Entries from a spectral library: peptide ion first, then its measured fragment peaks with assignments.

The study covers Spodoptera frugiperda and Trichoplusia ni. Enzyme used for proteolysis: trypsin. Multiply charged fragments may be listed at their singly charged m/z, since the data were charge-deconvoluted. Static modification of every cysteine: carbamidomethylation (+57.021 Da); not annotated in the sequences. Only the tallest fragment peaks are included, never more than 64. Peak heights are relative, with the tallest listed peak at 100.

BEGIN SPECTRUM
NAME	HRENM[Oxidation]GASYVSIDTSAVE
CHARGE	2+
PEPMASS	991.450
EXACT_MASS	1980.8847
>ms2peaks
110.07 ... 14.15 "imm(H)"
136.08 ... 9.09 "imm(Y)"
143.12 ... 6.94
148.06 ... 14.48 "y1"
171.08 ... 8.65
173.13 ... 7.83 "SI-CO internal"
201.12 ... 9.58 "SI internal"
217.08 ... 10.28 "DT internal"
242.11 ... 9.25 "TSA-H2O internal"
247.13 ... 19.31 "y2"
260.12 ... 6.77 "TSA internal"
268.09 ... 6.88
286.10 ... 8.25
294.17 ... 9.64 "b2"
316.15 ... 6.96 "SID internal"
357.14 ... 14.42
375.15 ... 9.48 "DTSA internal"
539.25 ... 7.12
557.26 ... 6.13
789.36 ... 10.25 "b14^2"
812.35 ... 18.57 "b7"
881.37 ... 11.59 "b8-H2O"
899.38 ... 25.63 "b8"
998.44 ... 12.23 "b9-CH4SO"
1016.44 ... 6.05
1034.45 ... 24.39 "a9"
1044.43 ... 28.32 "b9-H2O"
1062.44 ... 60.55 "b9"
1069.52 ... 12.99
1097.51 ... 26.17 "b10-CH4SO"
1133.51 ... 34.42 "a10"
1143.50 ... 5.93 "b10-H2O"
1161.51 ... 83.01 "b10"
1166.54 ... 18.91
1184.54 ... 8.49 "b11-CH4SO"
1230.53 ... 100.00 "b11-H2O"
1248.54 ... 54.88 "b11"
1269.63 ... 11.35
1279.61 ... 7.39
1297.63 ... 6.95 "b12-CH4SO"
1315.62 ... 6.07
1333.63 ... 8.40 "a12"
1343.61 ... 32.06 "b12-H2O"
1361.62 ... 10.38 "b12"
1361.64 ... 6.15
1412.66 ... 25.00 "b13-CH4SO"
1458.64 ... 6.63 "b13-H2O"
1476.65 ... 63.23 "b13"
1495.69 ... 6.50 "y15-CH4SO"
1533.70 ... 9.79
1559.69 ... 21.42 "y15"
1564.71 ... 6.88
1566.70 ... 6.82
1582.72 ... 12.48
1601.71 ... 12.10
1628.71 ... 37.79
1635.73 ... 6.79
1646.72 ... 28.25 "b15-H2O"
1653.76 ... 11.07
1664.73 ... 8.00 "b15"
1671.77 ... 8.31 "b16-CH4SO"
1699.75 ... 7.11
1717.76 ... 22.09 "b16-H2O"
1980.88 ... 8.85
END SPECTRUM
Assignment confidence: 99%

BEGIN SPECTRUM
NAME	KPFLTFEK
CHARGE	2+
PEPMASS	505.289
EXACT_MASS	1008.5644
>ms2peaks
110.07 ... 14.22
120.08 ... 38.87 "imm(F)"
129.07 ... 11.96
129.10 ... 100.00 "y1-H2O"
130.09 ... 43.80 "y1-NH3"
136.08 ... 23.97
146.06 ... 5.54
147.11 ... 53.52 "y1"
155.08 ... 5.89
157.13 ... 8.60
165.14 ... 6.23
167.08 ... 8.01
169.13 ... 7.33
175.12 ... 24.23
197.13 ... 5.86
199.18 ... 8.41
200.10 ... 6.45
209.13 ... 8.56 "b2-NH3"
215.14 ... 9.40
217.13 ... 33.06
221.13 ... 7.21
226.15 ... 12.95 "b2"
227.18 ... 6.33
233.13 ... 5.39
240.13 ... 10.86
244.13 ... 8.42
245.13 ... 41.85
249.12 ... 11.42
258.14 ... 24.24 "y2-H2O"
265.06 ... 7.34
276.15 ... 17.97 "y2"
277.12 ... 9.28
288.20 ... 60.89
344.20 ... 11.38
355.21 ... 8.83 "b3-H2O"
358.21 ... 22.20 "PFL internal"
362.21 ... 7.56
378.17 ... 6.02 "TFE internal"
411.25 ... 6.74
423.22 ... 24.77 "y3"
432.26 ... 12.96
459.26 ... 15.70 "PFLT internal"
491.26 ... 5.75
524.27 ... 28.81 "y4"
543.33 ... 6.46
588.32 ... 9.14
606.33 ... 5.10 "PFLTF internal"
611.36 ... 7.35
637.36 ... 27.05 "y5"
644.34 ... 20.63
694.34 ... 6.72
711.41 ... 11.27
713.36 ... 5.41
722.34 ... 10.01
735.36 ... 6.15
741.35 ... 20.19
748.34 ... 5.75
784.42 ... 33.30 "y6"
863.47 ... 9.11 "b7"
881.48 ... 53.61 "y7"
881.48 ... 32.71
904.44 ... 11.15
922.46 ... 7.64
992.55 ... 5.68
END SPECTRUM
Assignment confidence: 99%

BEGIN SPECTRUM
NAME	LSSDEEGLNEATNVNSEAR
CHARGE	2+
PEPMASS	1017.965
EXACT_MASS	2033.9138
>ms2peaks
173.13 ... 9.31 "a2"
175.12 ... 23.47 "y1"
183.11 ... 5.94 "b2-H2O"
201.12 ... 13.06 "b2"
203.07 ... 10.96 "SD internal"
241.08 ... 5.12 "EE-H2O internal"
244.09 ... 5.69 "NE internal"
245.08 ... 15.59 "DE internal"
246.16 ... 31.47 "y2"
259.09 ... 10.13 "EE internal"
270.15 ... 7.06 "b3-H2O"
272.09 ... 6.41 "SSD-H2O internal"
290.10 ... 8.08 "SSD internal"
298.10 ... 3.78 "EEG-H2O internal"
314.10 ... 5.11 "SDE-H2O internal"
316.11 ... 7.13 "EEG internal"
332.11 ... 11.21 "SDE internal"
356.11 ... 4.59 "DEE-H2O internal"
358.16 ... 4.05
369.22 ... 3.80
374.12 ... 11.67 "DEE internal"
375.20 ... 9.11 "y3"
383.19 ... 5.16
385.17 ... 5.05 "b4-H2O"
401.13 ... 5.14
403.18 ... 8.78 "b4"
411.19 ... 4.38
419.14 ... 10.75 "SSDE internal"
431.14 ... 3.83 "DEEG internal"
461.15 ... 4.53 "SDEE internal"
462.23 ... 19.06 "y4"
487.20 ... 5.47
500.16 ... 3.72
512.15 ... 4.39
514.22 ... 3.94 "b5-H2O"
530.17 ... 4.79
532.23 ... 4.40 "b5"
548.18 ... 6.52
559.25 ... 6.84 "y5-NH3"
576.27 ... 45.41 "y5"
587.19 ... 3.87
616.25 ... 4.53
643.26 ... 4.33 "b6-H2O"
661.27 ... 3.85 "b6"
675.34 ... 21.01 "y6"
682.27 ... 5.09
690.29 ... 4.76 "a7"
700.28 ... 8.07 "b7-H2O"
718.29 ... 8.54 "b7"
772.36 ... 4.74 "y7-NH3"
789.38 ... 37.45 "y7"
890.43 ... 57.37 "y8"
944.45 ... 4.35
961.47 ... 72.07 "y9"
1072.50 ... 11.02 "y10-H2O"
1090.51 ... 48.75 "y10"
1187.53 ... 18.69 "y11-NH3"
1204.55 ... 100.00 "y11"
1215.52 ... 3.98
1317.64 ... 20.97 "y12"
1357.64 ... 5.84 "y13-NH3"
1374.66 ... 74.02 "y13"
1485.69 ... 9.17 "y14-H2O"
1503.70 ... 25.37 "y14"
END SPECTRUM
Assignment confidence: 99%

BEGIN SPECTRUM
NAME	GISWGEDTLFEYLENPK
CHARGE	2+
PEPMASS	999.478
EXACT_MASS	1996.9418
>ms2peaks
115.05 ... 6.29
120.08 ... 4.10 "imm(F)"
129.10 ... 7.17 "y1-H2O"
130.07 ... 15.91
132.08 ... 13.45
136.08 ... 3.92 "imm(Y)"
143.12 ... 44.14 "a2"
147.11 ... 10.56 "y1"
159.09 ... 100.00 "imm(W)"
170.06 ... 3.70
171.11 ... 28.15 "b2"
187.07 ... 4.64 "GE internal"
187.09 ... 13.32
211.09 ... 3.64
214.08 ... 5.99
226.15 ... 10.18 "y2-H2O"
227.08 ... 3.45
228.11 ... 11.04
228.13 ... 6.99
240.10 ... 6.07
240.13 ... 6.13 "b3-H2O"
243.13 ... 3.50 "LE internal"
244.11 ... 4.56 "WG internal"
244.17 ... 45.36 "y2"
246.12 ... 40.21 "SW-CO internal"
254.09 ... 7.24
256.11 ... 8.52 "SW-H2O internal"
258.14 ... 17.64 "b3"
274.12 ... 29.76 "SW internal"
277.12 ... 9.01 "FE internal"
313.19 ... 6.65
331.14 ... 6.07 "SWG internal"
339.17 ... 5.82 "LEN-H2O internal"
341.18 ... 19.60 "y3-NH3"
356.12 ... 3.66
357.18 ... 5.58 "LEN internal"
358.21 ... 31.18 "y3"
373.15 ... 4.78 "WGE internal"
403.15 ... 4.04 "GEDT internal"
406.20 ... 4.87 "EYL internal"
416.23 ... 3.62
426.21 ... 6.09 "b4-H2O"
440.18 ... 8.65 "FEY internal"
452.21 ... 7.12
469.24 ... 4.69 "y4-H2O"
470.22 ... 6.46 "y4-NH3"
471.15 ... 3.63
487.25 ... 16.96 "y4"
488.18 ... 4.84 "WGED internal"
502.33 ... 4.71
516.23 ... 3.77
553.27 ... 3.60 "LFEY internal"
600.34 ... 14.71 "y5"
763.40 ... 17.13 "y6"
827.50 ... 11.70
892.44 ... 13.75 "y7"
1039.51 ... 24.87 "y8"
1152.59 ... 9.28 "y9"
1173.66 ... 3.65
1253.64 ... 7.96 "y10"
1368.67 ... 9.67 "y11"
1403.72 ... 4.24
1497.71 ... 4.20 "y12"
1554.73 ... 17.30 "y13"
END SPECTRUM
Assignment confidence: 99%